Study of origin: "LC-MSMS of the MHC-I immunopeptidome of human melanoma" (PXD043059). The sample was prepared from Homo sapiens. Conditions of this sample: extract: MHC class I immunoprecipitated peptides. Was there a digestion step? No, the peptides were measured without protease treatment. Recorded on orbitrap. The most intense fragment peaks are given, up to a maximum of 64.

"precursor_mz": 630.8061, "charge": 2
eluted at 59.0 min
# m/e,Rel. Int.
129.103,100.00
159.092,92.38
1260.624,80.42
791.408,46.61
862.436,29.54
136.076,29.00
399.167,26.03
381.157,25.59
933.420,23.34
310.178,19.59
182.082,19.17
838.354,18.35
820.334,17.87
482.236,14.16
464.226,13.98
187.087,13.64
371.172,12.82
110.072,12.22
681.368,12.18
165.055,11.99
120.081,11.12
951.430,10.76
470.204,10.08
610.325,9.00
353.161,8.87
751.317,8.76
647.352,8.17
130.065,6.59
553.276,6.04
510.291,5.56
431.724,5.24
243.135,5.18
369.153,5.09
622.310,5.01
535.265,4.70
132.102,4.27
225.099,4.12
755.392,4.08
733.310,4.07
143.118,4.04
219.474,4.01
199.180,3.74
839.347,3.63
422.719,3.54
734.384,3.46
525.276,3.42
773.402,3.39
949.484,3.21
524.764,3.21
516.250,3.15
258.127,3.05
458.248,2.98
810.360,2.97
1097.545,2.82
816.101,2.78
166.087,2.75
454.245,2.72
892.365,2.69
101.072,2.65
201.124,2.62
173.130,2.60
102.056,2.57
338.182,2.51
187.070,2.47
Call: [Gln->pyro-Glu]-QTWAGSHSLKY
Probability: 0.99
Formula: C58H81N15O17 | Explained intensity: 56% | Bond coverage: 9 of 10 | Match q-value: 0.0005 | Protein match: HLA class I histocompatibility antigen, alpha chain E (HLA-E, P13747) | Location: 18-28 | Organism: Homo sapiens | Neutral mass: 1259.598 Da | Residues the ladder does not order: Q1-T2
Annotation:
101.072: immonium Q
110.072: immonium H
136.076: immonium Y
159.092: immonium W
173.130: internal SL-CO
182.082: y1
201.124: internal SL
225.099: internal SH
310.178: y2
338.182: internal HSL
369.153: internal GSHS
371.172: a3
381.157: b3-H2O
399.167: b3
422.719: y8-H2O++
431.724: y8++
470.204: b4
510.291: y4
516.250: y9-NH3++
524.764: y9++
647.352: y5
733.310: b7-H2O
734.384: y6
751.317: b7
773.402: y7-H2O
791.408: y7
820.334: b8-H2O
838.354: b8
862.436: y8
933.420: b9-H2O
951.430: b9